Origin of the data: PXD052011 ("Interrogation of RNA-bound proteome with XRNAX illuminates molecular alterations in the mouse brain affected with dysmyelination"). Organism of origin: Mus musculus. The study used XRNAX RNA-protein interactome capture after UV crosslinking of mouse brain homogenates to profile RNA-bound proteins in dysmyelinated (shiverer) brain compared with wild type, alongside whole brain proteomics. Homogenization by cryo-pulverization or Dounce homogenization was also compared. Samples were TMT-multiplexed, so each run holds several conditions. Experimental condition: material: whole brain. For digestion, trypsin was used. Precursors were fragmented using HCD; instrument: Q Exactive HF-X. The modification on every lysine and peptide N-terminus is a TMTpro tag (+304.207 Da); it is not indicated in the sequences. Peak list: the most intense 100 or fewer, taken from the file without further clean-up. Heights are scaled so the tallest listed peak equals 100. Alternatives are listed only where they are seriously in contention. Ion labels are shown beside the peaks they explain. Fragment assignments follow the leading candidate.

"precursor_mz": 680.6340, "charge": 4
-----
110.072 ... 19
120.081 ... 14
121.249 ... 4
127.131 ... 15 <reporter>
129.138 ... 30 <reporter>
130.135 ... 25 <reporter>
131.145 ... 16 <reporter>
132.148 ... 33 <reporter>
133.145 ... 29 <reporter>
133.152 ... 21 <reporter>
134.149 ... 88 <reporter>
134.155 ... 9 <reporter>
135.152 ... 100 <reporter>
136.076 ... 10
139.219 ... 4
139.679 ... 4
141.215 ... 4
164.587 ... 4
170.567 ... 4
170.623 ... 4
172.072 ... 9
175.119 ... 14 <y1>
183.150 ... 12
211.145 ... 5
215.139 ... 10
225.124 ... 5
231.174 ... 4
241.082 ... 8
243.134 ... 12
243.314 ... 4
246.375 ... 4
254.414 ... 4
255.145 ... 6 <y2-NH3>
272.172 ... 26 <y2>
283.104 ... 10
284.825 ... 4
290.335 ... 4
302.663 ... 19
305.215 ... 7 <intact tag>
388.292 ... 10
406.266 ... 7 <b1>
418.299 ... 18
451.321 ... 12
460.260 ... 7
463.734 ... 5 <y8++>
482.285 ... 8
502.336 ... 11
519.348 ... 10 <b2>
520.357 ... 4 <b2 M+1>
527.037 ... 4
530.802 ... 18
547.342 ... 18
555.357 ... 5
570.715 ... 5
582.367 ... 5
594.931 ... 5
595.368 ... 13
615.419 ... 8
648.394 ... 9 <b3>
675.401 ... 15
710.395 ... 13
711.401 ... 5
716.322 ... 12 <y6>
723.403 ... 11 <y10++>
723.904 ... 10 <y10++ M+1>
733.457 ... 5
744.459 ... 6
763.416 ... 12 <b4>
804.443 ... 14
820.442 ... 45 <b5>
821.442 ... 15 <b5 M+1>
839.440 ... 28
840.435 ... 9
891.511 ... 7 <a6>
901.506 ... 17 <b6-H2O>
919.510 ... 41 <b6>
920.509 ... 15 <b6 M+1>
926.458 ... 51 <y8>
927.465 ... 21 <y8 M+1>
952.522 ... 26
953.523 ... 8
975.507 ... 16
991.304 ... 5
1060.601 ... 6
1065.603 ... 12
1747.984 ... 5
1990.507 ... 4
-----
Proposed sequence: TLEN[Deamidated]GVLELSKPLGEEEPR
Posterior probability: 99%
Chemical formula: C107[13C]14H201N25[15N]4O40
Mass error: +4.9 ppm
Explained intensity: 58%
Protein's organism: Mus musculus